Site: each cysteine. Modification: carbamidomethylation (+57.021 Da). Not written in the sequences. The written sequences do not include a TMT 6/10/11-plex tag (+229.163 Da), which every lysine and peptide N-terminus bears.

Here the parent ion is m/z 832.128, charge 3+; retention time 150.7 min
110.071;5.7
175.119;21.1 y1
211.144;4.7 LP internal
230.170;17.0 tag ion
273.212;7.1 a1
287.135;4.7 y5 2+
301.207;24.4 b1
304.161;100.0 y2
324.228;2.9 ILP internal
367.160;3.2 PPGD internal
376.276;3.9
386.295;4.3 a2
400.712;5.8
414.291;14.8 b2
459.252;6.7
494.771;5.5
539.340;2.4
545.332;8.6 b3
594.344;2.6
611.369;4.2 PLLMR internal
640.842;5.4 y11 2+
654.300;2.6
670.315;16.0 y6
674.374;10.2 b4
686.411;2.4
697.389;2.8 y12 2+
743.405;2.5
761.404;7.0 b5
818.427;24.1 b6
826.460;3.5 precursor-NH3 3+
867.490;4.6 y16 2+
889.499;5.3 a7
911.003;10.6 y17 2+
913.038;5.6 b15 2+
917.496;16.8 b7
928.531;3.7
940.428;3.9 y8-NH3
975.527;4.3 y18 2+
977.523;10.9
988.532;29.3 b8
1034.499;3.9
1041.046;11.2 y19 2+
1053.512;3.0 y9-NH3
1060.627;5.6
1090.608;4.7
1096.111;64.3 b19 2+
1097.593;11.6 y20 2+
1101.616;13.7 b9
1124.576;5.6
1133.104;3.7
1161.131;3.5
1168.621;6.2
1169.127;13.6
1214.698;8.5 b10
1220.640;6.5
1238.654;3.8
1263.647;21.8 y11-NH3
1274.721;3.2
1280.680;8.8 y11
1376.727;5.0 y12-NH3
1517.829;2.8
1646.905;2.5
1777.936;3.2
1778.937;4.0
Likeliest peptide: AIMESGVAILPLLMRPPGDER (confident, 99%)
Modified residues: only the fixed ones; Formula: C107[13C]4H189N28[15N]O31S2; Monoisotopic mass: 2493.3650 Da; Share of listed intensity explained: 80%; Backbone bonds with an ion: 14 of 20; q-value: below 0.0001; Observed mass: 2493.362 Da; Order not fixed by the main ion series: P11-R15, P17-D19

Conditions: organism=Felis catus. The sample was digested using trypsin. The mass spectrometer used for acquisition was Orbitrap Fusion Lumos.